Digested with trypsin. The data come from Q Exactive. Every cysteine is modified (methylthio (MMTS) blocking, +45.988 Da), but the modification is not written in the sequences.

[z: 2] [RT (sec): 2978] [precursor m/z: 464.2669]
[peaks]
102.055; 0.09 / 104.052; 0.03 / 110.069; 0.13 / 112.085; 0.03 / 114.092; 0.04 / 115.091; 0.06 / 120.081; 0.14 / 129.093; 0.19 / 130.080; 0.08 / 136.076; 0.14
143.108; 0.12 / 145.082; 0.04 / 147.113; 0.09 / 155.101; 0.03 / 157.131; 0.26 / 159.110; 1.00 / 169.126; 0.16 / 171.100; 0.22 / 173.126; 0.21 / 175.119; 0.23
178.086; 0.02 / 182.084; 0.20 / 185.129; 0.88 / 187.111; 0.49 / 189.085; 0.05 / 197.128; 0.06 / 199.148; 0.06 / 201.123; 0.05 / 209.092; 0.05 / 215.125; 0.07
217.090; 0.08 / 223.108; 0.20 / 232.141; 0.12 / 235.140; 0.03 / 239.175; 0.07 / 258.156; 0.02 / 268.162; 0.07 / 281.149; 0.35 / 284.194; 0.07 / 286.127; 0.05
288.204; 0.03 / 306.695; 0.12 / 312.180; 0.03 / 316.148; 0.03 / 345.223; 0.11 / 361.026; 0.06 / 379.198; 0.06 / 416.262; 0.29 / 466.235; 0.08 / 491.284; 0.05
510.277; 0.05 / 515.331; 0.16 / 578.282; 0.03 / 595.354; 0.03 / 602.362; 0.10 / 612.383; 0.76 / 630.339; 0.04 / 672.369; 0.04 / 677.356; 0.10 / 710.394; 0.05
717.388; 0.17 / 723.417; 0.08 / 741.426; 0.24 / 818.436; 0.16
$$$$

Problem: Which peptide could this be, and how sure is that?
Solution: SVEPVALGR
Confidence: secure, 99%

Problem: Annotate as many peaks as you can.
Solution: 102.055: imm E, 159.110: a2, 175.119: y1, 185.129: int AL, 197.128: int PV, 232.141: y2, 306.695: y6++, 316.148: b3, 345.223: y3, 416.262: y4, 515.331: y5, 595.354: y6-NH3, 612.383: y6, 723.417: y7-H2O, 741.426: y7

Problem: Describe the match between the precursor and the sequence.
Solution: Using the theoretical m/z of 464.2665, one obtains an error of +0.8 ppm.